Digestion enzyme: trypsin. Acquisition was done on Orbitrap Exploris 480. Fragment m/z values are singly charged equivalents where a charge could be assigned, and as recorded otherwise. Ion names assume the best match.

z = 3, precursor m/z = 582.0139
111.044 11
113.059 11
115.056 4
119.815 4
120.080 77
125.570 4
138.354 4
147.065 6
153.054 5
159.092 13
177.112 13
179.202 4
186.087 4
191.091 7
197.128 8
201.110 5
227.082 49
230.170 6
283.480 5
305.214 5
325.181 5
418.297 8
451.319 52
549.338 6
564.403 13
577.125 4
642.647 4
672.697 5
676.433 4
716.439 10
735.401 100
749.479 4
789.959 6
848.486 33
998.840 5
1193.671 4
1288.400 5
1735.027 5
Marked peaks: y1 at 451.32, y2 at 564.40, y4 at 749.48, b1 at 418.30, b2 at 549.34, b4 at 735.40, b5 at 848.49, internal-GQ at 186.09, F immonium at 120.08, whole tag at 305.21
Candidate sequences: {"[+304.2071]-LMADIFGQIK[+304.2071]": "99%"}
Formula: C68[13C]14H136N14[15N]4O20S; Mass error: -2.9 ppm; Explained intensity: 58%; Bond coverage: 7 of 9; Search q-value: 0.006; Precursor neutral mass: 1743.020 Da; Order not fixed by the main ion series: A3-D4, G7-Q8